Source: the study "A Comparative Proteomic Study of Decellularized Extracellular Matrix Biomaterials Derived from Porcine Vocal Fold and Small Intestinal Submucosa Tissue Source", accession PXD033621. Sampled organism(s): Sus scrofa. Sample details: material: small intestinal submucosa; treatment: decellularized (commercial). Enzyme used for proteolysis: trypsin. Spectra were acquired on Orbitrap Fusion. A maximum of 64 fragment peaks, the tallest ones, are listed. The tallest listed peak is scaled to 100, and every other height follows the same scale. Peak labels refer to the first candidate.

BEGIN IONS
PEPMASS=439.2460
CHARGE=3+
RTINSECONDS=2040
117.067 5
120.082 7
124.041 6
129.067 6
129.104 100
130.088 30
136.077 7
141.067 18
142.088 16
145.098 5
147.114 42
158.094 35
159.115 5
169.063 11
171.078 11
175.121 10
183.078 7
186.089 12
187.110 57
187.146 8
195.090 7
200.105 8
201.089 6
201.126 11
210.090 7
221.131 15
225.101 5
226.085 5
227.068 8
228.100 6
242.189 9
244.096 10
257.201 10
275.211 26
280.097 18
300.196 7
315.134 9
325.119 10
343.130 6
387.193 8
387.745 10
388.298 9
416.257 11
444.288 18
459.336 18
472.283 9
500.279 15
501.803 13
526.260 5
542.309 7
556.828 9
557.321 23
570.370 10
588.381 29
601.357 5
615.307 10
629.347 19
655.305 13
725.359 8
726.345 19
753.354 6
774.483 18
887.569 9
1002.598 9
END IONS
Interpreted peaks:
129.104: y1-H2O
130.088: y1-NH3
147.114: y1
158.094: a2
169.063: b2-NH3
186.089: b2
257.201: y2-H2O
275.211: y2
315.134: int AQD
387.193: int K[Carboxymethyl]EA
387.745: y6²⁺
388.298: y3
444.288: y7²⁺
459.336: y4
500.279: int LK[Carboxymethyl]EA
501.803: y8²⁺
556.828: y9-H2O²⁺
557.321: y9-NH3²⁺
570.370: y5-H2O
588.381: y5
601.357: y10²⁺
774.483: y6
887.569: y7
1002.598: y8
Candidate: NAQDLK[Carboxymethyl]EAIKK (75%) / something else (25%)
Precursor neutral mass: 1314.716 Da